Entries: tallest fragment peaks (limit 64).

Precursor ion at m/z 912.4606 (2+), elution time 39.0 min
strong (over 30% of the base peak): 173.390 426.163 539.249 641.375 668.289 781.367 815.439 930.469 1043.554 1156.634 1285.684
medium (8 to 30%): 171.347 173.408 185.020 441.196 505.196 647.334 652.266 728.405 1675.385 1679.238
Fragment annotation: 426.163 = b4+ | 539.249 = b5+ | 641.375 = y5+ | 668.289 = b6+ | 728.405 = y6+ | 781.367 = b7+ | 815.439 = y7+ | 930.469 = y8+ | 1043.554 = y9+ | 1156.634 = y10+ | 1285.684 = y11+
Candidates:
1. [-17.0265]-QADQLELIDSSPQQLR [0.99]
Calculated monoisotopic mass: 1822.9061 Da | Matched intensity: 70% | Cleavages seen: 8 of 15 | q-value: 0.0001 | Protein match: Sensor protein KdpD (kdpD2, A0A0D8FTI1) | Organism: Ferrimicrobium acidiphilum | Precursor neutral mass: 1822.907 Da

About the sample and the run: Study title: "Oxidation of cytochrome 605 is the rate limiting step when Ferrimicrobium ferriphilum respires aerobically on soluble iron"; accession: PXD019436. Biological source: Ferrimicrobium acidiphilum DSM 19497. The sample: run type: fraction series; strain: DSM 19497; material: cells; fraction: basic reverse phase fraction 06. Digested with trypsin. How were the spectra acquired? On Orbitrap Fusion, using HCD.